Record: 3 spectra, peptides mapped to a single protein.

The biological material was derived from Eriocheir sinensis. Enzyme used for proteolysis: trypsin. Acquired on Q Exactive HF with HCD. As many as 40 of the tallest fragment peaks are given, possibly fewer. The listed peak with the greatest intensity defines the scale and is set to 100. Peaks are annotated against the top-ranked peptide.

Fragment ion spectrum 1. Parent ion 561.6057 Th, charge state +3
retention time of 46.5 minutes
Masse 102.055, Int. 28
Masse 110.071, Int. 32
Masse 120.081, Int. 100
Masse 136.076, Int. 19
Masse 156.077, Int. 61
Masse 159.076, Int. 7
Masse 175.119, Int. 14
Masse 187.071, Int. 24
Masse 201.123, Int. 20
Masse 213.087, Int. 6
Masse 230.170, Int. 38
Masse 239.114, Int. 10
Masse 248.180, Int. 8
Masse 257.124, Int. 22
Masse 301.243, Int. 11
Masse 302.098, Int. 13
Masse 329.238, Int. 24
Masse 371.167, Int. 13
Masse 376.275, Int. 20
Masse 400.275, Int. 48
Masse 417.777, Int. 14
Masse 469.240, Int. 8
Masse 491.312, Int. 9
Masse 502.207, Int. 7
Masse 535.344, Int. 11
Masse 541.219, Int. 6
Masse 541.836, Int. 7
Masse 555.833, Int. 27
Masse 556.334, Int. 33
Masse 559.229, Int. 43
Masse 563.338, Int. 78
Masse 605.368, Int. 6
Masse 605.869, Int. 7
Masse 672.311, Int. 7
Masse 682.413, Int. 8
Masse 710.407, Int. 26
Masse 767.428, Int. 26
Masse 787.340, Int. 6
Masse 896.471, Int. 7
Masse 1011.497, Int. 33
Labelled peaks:
- imm(E), 102.055
- imm(H), 110.071
- imm(F), 120.081
- imm(Y), 136.076
- y(1), 156.077
- internal GE-28, 159.076
- internal GE, 187.071
- cleaved tag, 230.170
- y(2)-18, 239.114
- y(2), 257.124
- a(1), 301.243
- internal GED, 302.098
- b(1), 329.238
- y(3), 371.167
- b(2), 400.275
- y(4), 502.207
- a(3), 535.344
- y(5)-18, 541.219
- y(5), 559.229
- b(3), 563.338
- y(6), 672.311
- a(4), 682.413
- b(4), 710.407
- b(5), 767.428
- y(7), 787.340
- b(6), 896.471
- b(7), 1011.497
Candidate sequences:
1. (+229.16)-VAYFGEDIGMNTH, probability 0.99

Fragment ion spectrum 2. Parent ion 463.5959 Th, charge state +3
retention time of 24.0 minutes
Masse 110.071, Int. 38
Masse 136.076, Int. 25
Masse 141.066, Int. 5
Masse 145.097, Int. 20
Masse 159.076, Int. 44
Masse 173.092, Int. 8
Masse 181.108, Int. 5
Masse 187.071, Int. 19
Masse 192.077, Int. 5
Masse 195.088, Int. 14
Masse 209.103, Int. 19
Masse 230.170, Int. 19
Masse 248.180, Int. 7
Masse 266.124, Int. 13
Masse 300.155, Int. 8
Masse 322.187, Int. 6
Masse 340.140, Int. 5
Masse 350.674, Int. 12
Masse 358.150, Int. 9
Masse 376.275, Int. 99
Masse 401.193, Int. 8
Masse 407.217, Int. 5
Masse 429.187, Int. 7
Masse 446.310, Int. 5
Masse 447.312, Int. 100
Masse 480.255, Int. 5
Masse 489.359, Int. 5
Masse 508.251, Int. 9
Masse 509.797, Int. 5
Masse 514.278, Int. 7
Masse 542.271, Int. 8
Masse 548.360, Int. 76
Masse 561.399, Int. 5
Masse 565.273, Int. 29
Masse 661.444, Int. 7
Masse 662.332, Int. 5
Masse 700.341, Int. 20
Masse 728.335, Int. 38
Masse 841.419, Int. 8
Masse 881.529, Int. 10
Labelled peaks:
- imm(H), 110.071
- imm(Y), 136.076
- internal TA-28, 145.097
- a(2), 159.076
- internal TA, 173.092
- internal AH-28, 181.108
- b(2), 187.071
- internal HG, 195.088
- internal AH, 209.103
- cleaved tag, 230.170
- internal AHG, 266.124
- b(3), 300.155
- internal IAH, 322.187
- internal HGY, 358.150
- y(1), 376.275
- internal AHGY, 429.187
- y(2), 447.312
- a(5), 480.255
- b(5), 508.251
- y(7)(2+), 509.797
- y(3), 548.360
- b(6), 565.273
- y(4), 661.444
- a(7), 700.341
- b(7), 728.335
- b(8), 841.419
- y(6), 881.529
Candidate sequences:
1. DAIAHGYITAK(+229.16), probability 0.99

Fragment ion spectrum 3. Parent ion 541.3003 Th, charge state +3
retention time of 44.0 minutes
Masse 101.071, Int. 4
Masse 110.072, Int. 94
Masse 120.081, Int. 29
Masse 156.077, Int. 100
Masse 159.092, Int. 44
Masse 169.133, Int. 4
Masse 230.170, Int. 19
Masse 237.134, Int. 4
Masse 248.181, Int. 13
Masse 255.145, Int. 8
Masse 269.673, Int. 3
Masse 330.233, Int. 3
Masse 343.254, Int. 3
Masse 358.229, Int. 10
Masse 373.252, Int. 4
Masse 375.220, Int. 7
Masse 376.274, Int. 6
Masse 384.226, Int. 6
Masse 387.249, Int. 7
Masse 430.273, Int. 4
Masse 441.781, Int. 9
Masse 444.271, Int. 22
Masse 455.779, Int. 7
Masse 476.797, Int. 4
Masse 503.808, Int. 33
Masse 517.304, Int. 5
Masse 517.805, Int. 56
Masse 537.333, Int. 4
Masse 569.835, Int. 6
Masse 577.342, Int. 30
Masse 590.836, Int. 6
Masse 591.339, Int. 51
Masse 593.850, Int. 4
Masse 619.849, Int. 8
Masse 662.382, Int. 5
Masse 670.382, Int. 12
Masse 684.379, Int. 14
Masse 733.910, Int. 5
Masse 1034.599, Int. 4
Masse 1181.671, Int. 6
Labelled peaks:
- imm(H), 110.072
- imm(F), 120.081
- y(1), 156.077
- imm(W), 159.092
- cleaved tag, 230.170
- y(2)-18, 237.134
- y(2), 255.145
- b(3)(2+), 387.249
- b(4)(2+), 444.271
- b(5)(2+), 517.805
- b(6)(2+), 591.339
- b(7)(2+), 684.379
- b(8)(2+), 733.910
- b(5), 1034.599
- b(6), 1181.671
Candidate sequences:
1. (+229.16)-K(+229.16)GENFFWVH, probability 0.99

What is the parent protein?
Hemocyanin subunit 6 (K4EJG5).

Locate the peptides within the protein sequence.
VAYFGEDIGMNTH (215-227), KGENFFWVH (251-259), DAIAHGYITAK (333-343).

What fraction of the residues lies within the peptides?
33 of 688 residues (5%).